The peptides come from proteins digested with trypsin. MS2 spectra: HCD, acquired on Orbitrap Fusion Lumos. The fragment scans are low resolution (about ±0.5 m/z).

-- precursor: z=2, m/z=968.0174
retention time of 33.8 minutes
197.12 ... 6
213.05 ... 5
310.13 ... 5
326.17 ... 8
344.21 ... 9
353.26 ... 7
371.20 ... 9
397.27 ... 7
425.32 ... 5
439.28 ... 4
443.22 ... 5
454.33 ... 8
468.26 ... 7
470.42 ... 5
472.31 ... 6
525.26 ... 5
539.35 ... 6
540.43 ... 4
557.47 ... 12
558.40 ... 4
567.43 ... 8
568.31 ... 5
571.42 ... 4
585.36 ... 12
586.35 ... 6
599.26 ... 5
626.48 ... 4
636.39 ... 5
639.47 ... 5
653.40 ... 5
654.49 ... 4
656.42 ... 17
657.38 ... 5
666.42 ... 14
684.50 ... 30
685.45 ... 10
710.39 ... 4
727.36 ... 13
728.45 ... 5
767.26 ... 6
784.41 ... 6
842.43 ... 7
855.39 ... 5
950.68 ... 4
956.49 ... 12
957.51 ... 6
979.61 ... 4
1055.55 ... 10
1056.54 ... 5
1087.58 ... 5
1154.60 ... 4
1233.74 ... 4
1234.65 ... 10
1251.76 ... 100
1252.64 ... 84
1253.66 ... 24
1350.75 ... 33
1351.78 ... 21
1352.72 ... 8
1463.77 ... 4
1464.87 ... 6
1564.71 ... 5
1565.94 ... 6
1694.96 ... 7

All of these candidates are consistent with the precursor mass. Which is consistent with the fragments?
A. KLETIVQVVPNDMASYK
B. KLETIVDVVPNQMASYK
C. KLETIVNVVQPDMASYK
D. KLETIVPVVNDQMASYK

Answer: D (KLETIVPVVNDQMASYK). Counting the matched b and y ions gives 13 for A, 15 for B, 14 for C and 19 for D.

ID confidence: high
Ions assigned:
- 310.13: y2
- 353.26: b3-H2O
- 371.20: b3
- 397.27: y3
- 454.33: b4-H2O
- 468.26: y4
- 472.31: b4
- 557.47: a5
- 567.43: b5-H2O
- 585.36: b5
- 586.35: b5 isotope
- 599.26: y5
- 626.48: y11++
- 656.42: a6
- 666.42: b6-H2O
- 684.50: b6
- 685.45: b6 isotope
- 710.39: y6-NH3
- 727.36: y6
- 728.45: y6 isotope
- 842.43: y7
- 956.49: y8
- 957.51: y8 isotope
- 979.61: b9
- 1055.55: y9
- 1056.54: y9 isotope
- 1154.60: y10
- 1233.74: y11-H2O
- 1234.65: y11-NH3
- 1251.76: y11
- 1252.64: y11 isotope
- 1350.75: y12
- 1351.78: y12 isotope
- 1463.77: y13
- 1564.71: y14